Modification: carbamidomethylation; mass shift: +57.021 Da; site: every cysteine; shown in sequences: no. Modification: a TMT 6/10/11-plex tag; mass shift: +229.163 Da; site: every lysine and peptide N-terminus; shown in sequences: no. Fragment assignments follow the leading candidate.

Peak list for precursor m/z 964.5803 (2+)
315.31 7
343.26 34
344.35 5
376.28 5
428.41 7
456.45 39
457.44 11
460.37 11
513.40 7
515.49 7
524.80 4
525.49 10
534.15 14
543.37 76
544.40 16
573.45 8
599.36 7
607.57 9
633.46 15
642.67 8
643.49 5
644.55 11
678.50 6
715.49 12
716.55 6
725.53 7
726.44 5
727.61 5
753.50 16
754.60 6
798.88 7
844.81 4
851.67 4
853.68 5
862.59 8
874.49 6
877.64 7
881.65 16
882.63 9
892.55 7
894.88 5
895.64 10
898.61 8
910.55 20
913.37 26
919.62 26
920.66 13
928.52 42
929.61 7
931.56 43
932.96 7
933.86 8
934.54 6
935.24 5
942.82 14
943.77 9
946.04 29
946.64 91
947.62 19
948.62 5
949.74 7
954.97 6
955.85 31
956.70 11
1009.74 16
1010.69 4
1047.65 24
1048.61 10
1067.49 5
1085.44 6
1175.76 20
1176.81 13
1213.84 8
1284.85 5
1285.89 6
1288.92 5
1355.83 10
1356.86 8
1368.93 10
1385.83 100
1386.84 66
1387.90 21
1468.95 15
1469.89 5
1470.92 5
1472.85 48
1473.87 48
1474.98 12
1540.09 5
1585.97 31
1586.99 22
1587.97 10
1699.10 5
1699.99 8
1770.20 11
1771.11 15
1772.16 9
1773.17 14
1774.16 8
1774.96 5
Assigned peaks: {"460.37": "y4", "573.45": "y5", "644.55": "y6", "715.49": "y7", "862.59": "y8", "919.62": "y9", "1047.65": "y10", "1175.76": "y11", "1288.92": "y12", "1385.83": "y13", "1472.85": "y14", "1585.97": "y15", "343.26": "b1", "456.45": "b2", "543.37": "b3", "753.50": "b5", "881.65": "b6", "1009.74": "b7", "1213.84": "b9", "1284.85": "b10", "1355.83": "b11", "1468.95": "b12", "1540.09": "b13", "525.49": "b3-H2O", "315.31": "a1", "428.41": "a2", "725.53": "a5", "853.68": "a6", "955.85": "precursor-H2O++", "457.44": "b2 isotope", "544.40": "b3 isotope", "716.55": "y7 isotope", "754.60": "b5 isotope", "882.63": "b6 isotope", "920.66": "y9 isotope", "1010.69": "b7 isotope", "1048.61": "y10 isotope", "1176.81": "y11 isotope", "1356.86": "b11 isotope", "1386.84": "y13 isotope", "1469.89": "b12 isotope", "1473.87": "y14 isotope", "1586.99": "y15 isotope"}
Call: LLSPLQQGFAAIATIR
Probability: 99%
Competing matches: n/a
Chemical formula: C86[13C]4H151N22[15N]O23
Residues the ladder does not order: T14-R16

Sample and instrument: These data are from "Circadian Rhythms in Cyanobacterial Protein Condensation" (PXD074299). The sample comes from Synechococcus elongatus PCC 7942 = FACHB-805. Experimental condition: strain: PCC 7942; time: dusk; extract: soluble supernatant fraction. Protease: trypsin. How were the spectra acquired? On Orbitrap Fusion Lumos, using CID. Fragment m/z values are accurate only to about 0.5.